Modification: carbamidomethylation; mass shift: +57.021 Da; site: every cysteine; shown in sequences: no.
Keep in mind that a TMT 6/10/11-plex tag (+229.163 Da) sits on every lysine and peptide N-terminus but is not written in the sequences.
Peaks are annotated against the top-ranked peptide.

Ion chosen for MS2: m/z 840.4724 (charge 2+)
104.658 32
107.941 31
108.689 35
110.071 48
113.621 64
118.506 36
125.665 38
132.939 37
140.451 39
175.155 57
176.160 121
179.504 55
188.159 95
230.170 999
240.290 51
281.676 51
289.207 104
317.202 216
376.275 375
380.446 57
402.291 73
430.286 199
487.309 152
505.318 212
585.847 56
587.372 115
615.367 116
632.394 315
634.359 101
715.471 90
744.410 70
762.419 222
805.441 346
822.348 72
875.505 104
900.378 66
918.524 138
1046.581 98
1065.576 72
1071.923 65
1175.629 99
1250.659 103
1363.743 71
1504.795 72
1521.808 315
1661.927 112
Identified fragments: 376.28 (y1+), 505.32 (y2+), 634.36 (y3+), 762.42 (y4+), 875.51 (y5+), 1065.58 (y6+), 1250.66 (y8+), 1363.74 (y9+), 317.20 (b1+), 430.29 (b2+), 487.31 (b3+), 615.37 (b4+), 805.44 (b5+), 918.52 (b6+), 1046.58 (b7+), 1175.63 (b8+), 744.41 (y4-H2O+), 289.21 (a1+), 402.29 (a2+), 587.37 (a4+), 230.17 (intact tag)
Top candidate: SLGQW[+3.9949]LQEEK, probable
Modifications: oxidation to kynurenine on W5
Elemental formula: C69[13C]8H124N16[15N]2O23
Calculated mass: 1678.9296 Da
Precursor error: +0.4 ppm
Matched intensity: 66%
Bonds covered: 9 of 9
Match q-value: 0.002
Observed mass: 1678.930 Da

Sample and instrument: Source organism: Mus musculus. Recorded for this sample: strain: C57BL/6J; genotype: wild type. Proteolysis: trypsin. Tandem mass spectra were obtained on Orbitrap Fusion Lumos.